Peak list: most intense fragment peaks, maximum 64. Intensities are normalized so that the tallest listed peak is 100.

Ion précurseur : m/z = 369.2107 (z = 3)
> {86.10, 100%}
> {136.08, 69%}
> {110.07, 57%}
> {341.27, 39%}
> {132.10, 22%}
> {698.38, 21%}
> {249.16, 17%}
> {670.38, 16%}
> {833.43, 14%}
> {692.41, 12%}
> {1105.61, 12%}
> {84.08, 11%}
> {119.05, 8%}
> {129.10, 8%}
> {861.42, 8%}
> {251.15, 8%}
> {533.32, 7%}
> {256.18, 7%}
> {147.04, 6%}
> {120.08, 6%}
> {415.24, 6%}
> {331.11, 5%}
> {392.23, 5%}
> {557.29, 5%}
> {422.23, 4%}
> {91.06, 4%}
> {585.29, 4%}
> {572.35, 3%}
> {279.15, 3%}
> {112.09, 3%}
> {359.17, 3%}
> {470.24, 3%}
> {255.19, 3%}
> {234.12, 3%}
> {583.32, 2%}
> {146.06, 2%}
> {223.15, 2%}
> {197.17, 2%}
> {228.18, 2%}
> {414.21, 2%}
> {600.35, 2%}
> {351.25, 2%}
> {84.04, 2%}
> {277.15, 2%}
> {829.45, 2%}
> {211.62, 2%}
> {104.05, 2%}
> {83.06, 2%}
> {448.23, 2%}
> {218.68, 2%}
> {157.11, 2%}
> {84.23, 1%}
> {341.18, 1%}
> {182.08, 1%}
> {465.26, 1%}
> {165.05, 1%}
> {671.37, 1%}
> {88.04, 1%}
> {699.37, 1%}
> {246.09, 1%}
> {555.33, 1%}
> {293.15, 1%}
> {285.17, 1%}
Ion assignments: y1 (132.10) | y5 (692.41) | y6 (829.45) | y6++ (415.24) | b2 (277.15) | b3 (414.21) | b5 (698.38) | b5-NH3++ (341.18) | a2 (249.16) | a5 (670.38) | prec (1105.61) | internal IH-CO (223.15) | internal IH (251.15) | internal QR (285.17) | internal HQR (422.23) | internal QRY (448.23) | internal HQRY (585.29) | imm(Q-NH3) (84.04) | imm(L/I) (86.10) | imm(H) (110.07) | imm(R-NH3) (112.09) | imm(Y) (136.08)
Putative peptide: YIHQRYIL - 0.99
Matched intensity: 66%; Cleavages seen: 4 of 7; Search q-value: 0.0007; Source protein: Cyclin-dependent kinase 14 (CDK14, O94921); Protein positions: 246-253; Taxon: Homo sapiens; Residues whose order the peaks leave open: Y1-I2, Q4-R5, Y6-I7

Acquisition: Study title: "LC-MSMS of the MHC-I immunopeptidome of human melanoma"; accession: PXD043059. The analysed material came from Homo sapiens. Experimental condition: extract: MHC class I immunoprecipitated peptides. Measurement was carried out with no protease digestion. The peptides were measured on orbitrap.